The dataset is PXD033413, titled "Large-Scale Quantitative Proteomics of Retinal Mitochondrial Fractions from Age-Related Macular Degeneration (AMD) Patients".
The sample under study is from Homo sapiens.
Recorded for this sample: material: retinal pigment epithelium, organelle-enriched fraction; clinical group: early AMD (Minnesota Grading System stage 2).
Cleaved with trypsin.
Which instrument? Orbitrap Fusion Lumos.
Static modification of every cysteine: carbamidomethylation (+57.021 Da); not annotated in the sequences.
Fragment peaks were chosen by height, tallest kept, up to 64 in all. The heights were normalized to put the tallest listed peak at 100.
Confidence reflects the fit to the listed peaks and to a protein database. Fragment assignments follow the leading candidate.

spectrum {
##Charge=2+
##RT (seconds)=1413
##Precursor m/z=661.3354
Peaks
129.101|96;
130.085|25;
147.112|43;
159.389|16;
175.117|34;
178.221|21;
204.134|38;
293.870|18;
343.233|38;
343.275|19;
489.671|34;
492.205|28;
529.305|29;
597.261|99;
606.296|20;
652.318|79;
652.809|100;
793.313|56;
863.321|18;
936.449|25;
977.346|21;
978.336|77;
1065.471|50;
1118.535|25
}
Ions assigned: y1-H2O = 129.101, y1-NH3 = 130.085, y1 = 147.112, y2 = 204.134, y9 = 1065.471, b9 = 1118.535
Interpretation: KKEEEMETLGK
Confidence in the match: 0.90
Theoretical neutral mass: 1320.6595 Da
Precursor mass error: -2.5 ppm
From protein: Probetacellulin (BTC, P35070)
Protein positions: 153-163
Protein's organism: Homo sapiens